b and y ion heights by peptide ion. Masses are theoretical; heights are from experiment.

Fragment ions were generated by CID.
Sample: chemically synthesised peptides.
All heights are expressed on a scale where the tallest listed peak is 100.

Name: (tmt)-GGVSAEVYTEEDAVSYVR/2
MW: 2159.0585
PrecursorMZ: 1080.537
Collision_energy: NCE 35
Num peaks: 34
344.213 8 b2
437.251 2 y3
443.282 24 b3
524.283 8 y4
530.314 17 b4
584.778 2 y10++
601.351 17 b5
623.351 5 y5
694.388 100 y6
730.393 73 b6
809.415 19 y7
829.462 55 b7
859.399 1 y15++
908.934 5 y16++
937.444 3 y17++
938.458 29 y8
992.525 35 b8
1067.500 8 y9
1093.573 5 b9
1168.548 26 y10
1222.615 20 b10
1331.611 42 y11
1351.658 13 b11
1430.680 29 y12
1466.685 56 b12
1537.722 10 b13
1559.722 12 y13
1630.760 8 y14
1636.790 11 b14
1717.792 18 y15
1723.822 1 b15
1816.860 2 y16
1873.881 3 y17
1985.954 8 b17

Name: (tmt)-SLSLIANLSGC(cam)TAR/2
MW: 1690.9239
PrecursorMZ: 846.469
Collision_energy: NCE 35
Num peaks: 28
317.202 24 b1
347.204 3 y3
430.286 27 b2
475.230 1 y9++
507.234 4 y4
517.318 51 b3
564.256 15 y5
588.314 1 y11++
630.402 73 b4
631.830 15 y12++
651.288 25 y6
688.372 2 y13++
743.486 71 b5
764.372 18 y7
814.524 64 b6
878.415 35 y8
928.567 31 b7
949.452 100 y9
1041.651 26 b8
1062.536 64 y10
1128.683 12 b9
1175.620 29 y11
1185.704 4 b10
1262.652 46 y12
1345.735 5 b11
1375.736 20 y13
1446.782 4 b12
1517.819 7 b13

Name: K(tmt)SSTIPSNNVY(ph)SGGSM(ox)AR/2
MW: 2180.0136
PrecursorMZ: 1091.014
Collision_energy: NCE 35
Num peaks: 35
393.191 2 y3
445.297 24 b2
480.223 4 y4
532.329 12 b3
569.223 1 y10++
579.819 5 b9++
594.266 4 y6
626.245 4 y11++
629.354 3 b10++
633.377 23 b4
681.298 13 y7
718.287 31 y13++
746.461 100 b5
794.385 4 b12++
822.895 11 b13++
843.514 7 b6
851.406 1 b14++
868.869 7 y16++
894.922 12 b15++
924.328 13 y8
968.440 24 b16++
1023.397 47 y9
1044.589 50 b8
1137.439 15 y10
1158.632 13 b9
1251.482 18 y11
1257.700 12 b10
1338.514 12 y12
1435.567 77 y13
1500.730 3 b11
1548.651 12 y14
1587.762 8 b12
1649.699 8 y15
1736.731 8 y16
1788.837 3 b15

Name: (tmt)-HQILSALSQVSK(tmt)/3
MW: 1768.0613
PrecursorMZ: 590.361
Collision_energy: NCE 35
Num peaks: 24
248.147 3 b2++
361.232 2 b4++
376.276 15 y1
389.237 1 y5++
404.748 1 b5++
440.266 10 b6++
445.779 1 y6++
463.308 57 y2
496.808 7 b7++
540.324 9 b8++
562.376 18 y3
581.356 3 y9++
604.353 24 b9++
608.372 1 b3
653.888 100 b10++
690.435 5 y4
697.404 22 b11++
701.927 1 y11++
721.456 2 b4
777.467 4 y5
808.488 1 b5
879.525 2 b6
992.609 2 b7
1079.641 1 b8

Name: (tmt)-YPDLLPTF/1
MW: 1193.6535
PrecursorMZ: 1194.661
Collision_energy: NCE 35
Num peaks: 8
364.187 2 y3
393.234 8 b1
605.313 42 b3
718.397 36 b4
802.435 8 y7
831.481 100 b5
928.534 3 b6
1029.582 28 b7

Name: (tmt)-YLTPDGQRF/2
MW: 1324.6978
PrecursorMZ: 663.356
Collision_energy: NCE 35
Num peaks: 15
322.187 3 y2
360.177 14 y6++
393.234 11 b1
467.243 3 y8++
506.318 11 b2
507.267 80 y4
580.817 100 b8++
607.365 26 b3
622.294 9 y5
719.347 9 y6
819.445 71 b5
820.395 29 y7
876.466 3 b6
933.479 9 y8
1004.525 9 b7

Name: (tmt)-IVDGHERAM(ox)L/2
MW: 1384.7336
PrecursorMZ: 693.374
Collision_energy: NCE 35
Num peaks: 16
343.254 11 b1
440.740 1 b6++
442.323 13 b2
506.276 7 y4
518.790 10 b7++
554.309 7 b8++
557.350 100 b3
614.371 5 b4
627.827 11 b9++
635.318 2 y5
751.430 5 b5
772.377 2 y6
829.398 64 y7
880.473 14 b6
944.425 6 y8
1043.494 12 y9

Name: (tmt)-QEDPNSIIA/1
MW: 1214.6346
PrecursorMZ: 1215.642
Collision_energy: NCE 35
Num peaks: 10
358.229 2 b1
487.271 9 b2
602.298 100 b3
614.351 1 y6
699.351 1 b4
813.394 8 b5
858.420 1 y8
900.426 17 b6
1013.510 46 b7
1126.594 82 b8

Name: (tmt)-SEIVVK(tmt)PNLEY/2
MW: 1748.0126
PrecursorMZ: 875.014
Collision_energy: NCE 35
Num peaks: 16
317.202 7 b1
446.245 40 b2
557.865 100 b6++
559.329 55 b3
606.392 2 b7++
635.304 23 y5
658.397 39 b4
663.413 44 b8++
719.955 64 b9++
757.466 32 b5
992.561 24 y6
1091.630 16 y7
1114.724 32 b6
1190.698 11 y8
1211.776 1 b7
1303.782 6 y9

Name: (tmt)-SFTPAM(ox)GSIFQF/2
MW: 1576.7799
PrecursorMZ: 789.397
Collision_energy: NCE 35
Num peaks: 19
294.145 10 y2
317.202 2 b1
441.213 35 y3
464.271 10 b2
554.297 6 y4
565.318 72 b3
641.329 3 y5
662.371 2 b4
698.351 26 y6
733.408 25 b5
845.386 12 y7
880.444 20 b6
937.465 5 b7
1013.476 57 y9
1024.497 22 b8
1114.524 9 y10
1137.581 100 b9
1261.592 1 y11
1284.650 40 b10

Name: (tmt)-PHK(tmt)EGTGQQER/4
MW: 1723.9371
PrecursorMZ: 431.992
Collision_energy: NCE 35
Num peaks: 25
175.119 42 y1
232.645 42 b2++
274.518 33 b3+++
304.162 33 y2
309.154 17 y5++
317.532 100 b4+++
336.539 67 b5+++
359.678 25 y6++
370.222 67 b6+++
389.229 83 b7+++
411.274 58 b3++
421.228 75 y9+++
464.282 8 b2
466.914 8 y10+++
474.602 33 b9+++
475.795 33 b4++
504.306 33 b5++
517.616 58 b10+++
554.829 42 b6++
560.279 42 y4
583.340 25 b7++
617.300 50 y5
631.339 25 y9++
647.369 17 b8++
775.369 8 y7

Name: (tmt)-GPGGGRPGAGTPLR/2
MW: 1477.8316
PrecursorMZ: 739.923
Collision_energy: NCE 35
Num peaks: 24
287.192 14 b1
385.256 17 y3
441.266 3 b3
468.764 9 b9++
486.303 3 y4
497.275 3 b10++
498.287 6 b4
543.325 9 y5
547.799 11 b11++
555.309 9 b5
596.325 6 b12++
596.831 20 y13++
614.362 6 y6
652.867 91 b13++
671.383 6 y7
711.410 66 b6
768.436 100 y8
865.484 3 b8
936.521 3 b9
993.543 6 b10
1094.590 11 b11
1095.602 9 y12
1192.655 3 y13
1304.727 54 b13